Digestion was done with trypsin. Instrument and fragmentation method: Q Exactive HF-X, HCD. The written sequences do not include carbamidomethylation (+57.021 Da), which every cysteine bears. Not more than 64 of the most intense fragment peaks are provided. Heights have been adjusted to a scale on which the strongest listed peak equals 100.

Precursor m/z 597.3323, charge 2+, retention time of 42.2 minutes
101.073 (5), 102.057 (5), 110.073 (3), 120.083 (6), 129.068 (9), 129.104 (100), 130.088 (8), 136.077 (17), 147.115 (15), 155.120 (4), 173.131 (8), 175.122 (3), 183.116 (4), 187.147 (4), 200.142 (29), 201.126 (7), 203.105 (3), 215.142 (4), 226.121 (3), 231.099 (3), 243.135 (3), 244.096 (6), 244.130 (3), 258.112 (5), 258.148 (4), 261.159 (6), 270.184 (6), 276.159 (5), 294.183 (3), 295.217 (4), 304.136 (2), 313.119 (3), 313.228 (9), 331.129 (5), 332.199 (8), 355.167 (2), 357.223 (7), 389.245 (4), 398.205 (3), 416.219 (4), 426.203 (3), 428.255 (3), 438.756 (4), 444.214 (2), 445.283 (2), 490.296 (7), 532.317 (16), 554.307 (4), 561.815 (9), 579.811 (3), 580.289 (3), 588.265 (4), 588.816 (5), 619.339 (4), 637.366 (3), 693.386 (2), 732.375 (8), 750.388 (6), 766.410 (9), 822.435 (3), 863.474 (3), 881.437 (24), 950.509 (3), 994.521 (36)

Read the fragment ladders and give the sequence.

Neutral mass 1192.650 Da (precursor m/z 597.3323, 2+).

Take water plus a proton (19.018) as the start and read the y series from the C-terminus:
y1 147.115: +128.097 = K
y2 276.159: +129.044 = E
y3 389.245: +113.086 = L/I
y4 490.296: +101.051 = T
y5 619.339: +129.043 = E
y6 766.410: +147.071 = F
y7 881.437: +115.027 = D
y8 994.521: +113.084 = L/I
Remaining mass between the last y ion and MH+: 199.14 = a gap that could be A + K

The b ladder begins at 1.007 (a proton) and is read from the N-terminus:
b2 200.142: +199.135 = a gap that could be A + K
b3 313.228: +113.086 = L/I
b4 428.255: +115.027 = D

Sequence with mass gaps: <199.135>LDFETLEK. L is written for L/I.

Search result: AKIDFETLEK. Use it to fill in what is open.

199.135 Da is AK, whose residues add up to 199.132.
Peptide mass: 1192.634 Da (calculated).

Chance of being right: 99%
Peak assignments: 102.057: imm(E), 120.083: imm(F), 129.104: y1-H2O, 130.088: y1-NH3, 147.115: y1, 183.116: b2-NH3, 200.142: b2, 258.148: y2-H2O, 276.159: y2, 295.217: b3-H2O, 313.228: b3, 389.245: y3, 428.255: b4, 490.296: y4, 561.815: y9^2+, 588.816: precursor-NH3^2+, 619.339: y5, 766.410: y6, 881.437: y7, 994.521: y8